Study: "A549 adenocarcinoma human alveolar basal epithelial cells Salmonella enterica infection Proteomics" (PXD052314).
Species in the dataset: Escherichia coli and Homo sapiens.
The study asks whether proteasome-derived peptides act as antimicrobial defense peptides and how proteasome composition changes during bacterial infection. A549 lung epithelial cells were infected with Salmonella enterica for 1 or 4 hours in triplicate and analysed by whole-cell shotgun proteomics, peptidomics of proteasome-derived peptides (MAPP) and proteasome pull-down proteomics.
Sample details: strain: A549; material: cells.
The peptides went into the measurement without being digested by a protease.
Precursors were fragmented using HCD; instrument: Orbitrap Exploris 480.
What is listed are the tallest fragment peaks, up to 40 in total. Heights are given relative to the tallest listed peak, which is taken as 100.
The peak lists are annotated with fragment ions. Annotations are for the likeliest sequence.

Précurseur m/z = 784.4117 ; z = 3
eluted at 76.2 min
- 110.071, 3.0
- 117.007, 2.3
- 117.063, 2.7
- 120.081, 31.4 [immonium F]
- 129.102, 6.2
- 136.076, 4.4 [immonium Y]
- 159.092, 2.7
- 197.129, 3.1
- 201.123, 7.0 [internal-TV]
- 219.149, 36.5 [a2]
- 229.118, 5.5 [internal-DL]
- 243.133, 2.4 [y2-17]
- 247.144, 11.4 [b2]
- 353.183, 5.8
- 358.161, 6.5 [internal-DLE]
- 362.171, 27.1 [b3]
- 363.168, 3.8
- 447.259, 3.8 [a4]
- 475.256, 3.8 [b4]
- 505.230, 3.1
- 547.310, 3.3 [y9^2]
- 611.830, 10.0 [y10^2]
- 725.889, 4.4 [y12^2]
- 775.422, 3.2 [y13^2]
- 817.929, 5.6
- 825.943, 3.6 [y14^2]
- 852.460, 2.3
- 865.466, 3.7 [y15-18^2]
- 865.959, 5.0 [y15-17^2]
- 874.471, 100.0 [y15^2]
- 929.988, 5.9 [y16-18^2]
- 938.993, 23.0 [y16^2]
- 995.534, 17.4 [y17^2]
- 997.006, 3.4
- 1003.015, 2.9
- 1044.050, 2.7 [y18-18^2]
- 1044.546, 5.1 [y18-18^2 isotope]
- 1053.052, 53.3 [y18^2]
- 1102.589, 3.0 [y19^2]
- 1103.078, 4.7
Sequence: FVDLEPTVIDEVRTGTYRQL [almost certain, 99%]
PTMs: none
Elemental formula: C105H167N27O34
Theoretical neutral mass: 2350.2169 Da
Explained intensity: 88%
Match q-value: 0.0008